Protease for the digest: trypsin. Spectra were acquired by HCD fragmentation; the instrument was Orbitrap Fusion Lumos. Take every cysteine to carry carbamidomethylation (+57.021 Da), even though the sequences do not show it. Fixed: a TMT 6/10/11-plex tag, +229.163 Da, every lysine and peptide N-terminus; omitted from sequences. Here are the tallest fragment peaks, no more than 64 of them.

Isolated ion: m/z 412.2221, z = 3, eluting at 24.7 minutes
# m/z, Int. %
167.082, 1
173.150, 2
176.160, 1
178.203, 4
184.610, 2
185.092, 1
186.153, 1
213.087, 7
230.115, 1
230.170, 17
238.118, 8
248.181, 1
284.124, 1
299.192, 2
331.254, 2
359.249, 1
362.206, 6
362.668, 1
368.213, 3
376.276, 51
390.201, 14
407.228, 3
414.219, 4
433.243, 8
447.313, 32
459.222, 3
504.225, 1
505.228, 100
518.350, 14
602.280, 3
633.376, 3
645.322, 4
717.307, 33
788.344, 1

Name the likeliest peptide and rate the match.
CDPDAAK
How sure: confident

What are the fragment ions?
y1: 376.276
y2: 447.313
y3: 518.350
y4: 633.376
b1: 390.201
b2: 505.228
b3: 602.280
b4: 717.307
b5: 788.344
y1-NH3: 359.249
a1: 362.206
DP-CO internal: 185.092
DP internal: 213.087
PDA internal: 284.124
cleaved tag: 230.170

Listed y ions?
y1, y2, y3 and y4.

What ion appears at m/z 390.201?
The peak at m/z 390.201 comes from b1, that is, the first residue (C), charge 1+.